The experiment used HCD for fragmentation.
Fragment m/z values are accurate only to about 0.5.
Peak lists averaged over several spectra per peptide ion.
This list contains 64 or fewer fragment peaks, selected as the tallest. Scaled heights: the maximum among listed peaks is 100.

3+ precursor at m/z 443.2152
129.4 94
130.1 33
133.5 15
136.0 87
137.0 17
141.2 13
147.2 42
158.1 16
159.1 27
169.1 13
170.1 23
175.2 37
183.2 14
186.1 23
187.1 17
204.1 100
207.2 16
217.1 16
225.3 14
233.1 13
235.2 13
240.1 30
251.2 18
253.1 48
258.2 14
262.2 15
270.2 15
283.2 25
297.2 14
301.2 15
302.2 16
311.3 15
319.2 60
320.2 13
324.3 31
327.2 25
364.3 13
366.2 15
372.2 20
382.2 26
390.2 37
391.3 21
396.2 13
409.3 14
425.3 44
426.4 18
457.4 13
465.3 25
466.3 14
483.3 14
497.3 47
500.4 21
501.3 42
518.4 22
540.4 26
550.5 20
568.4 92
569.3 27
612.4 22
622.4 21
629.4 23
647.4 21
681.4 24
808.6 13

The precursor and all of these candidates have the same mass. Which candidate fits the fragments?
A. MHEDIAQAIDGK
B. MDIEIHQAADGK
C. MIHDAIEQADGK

Choice C, MIHDAIEQADGK.

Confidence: high
Fragment ions: y1 = 147.2 | y2-H2O = 186.1 | y2 = 204.1 | y3-H2O = 301.2 | y3-NH3 = 302.2 | y3 = 319.2 | y6(2+) = 324.3 | b3 = 382.2 | y4 = 390.2 | b4 = 497.3 | y5-NH3 = 501.3 | y5 = 518.4 | b5 = 568.4 | b5 M+1 = 569.3 | y6 = 647.4 | b6 = 681.4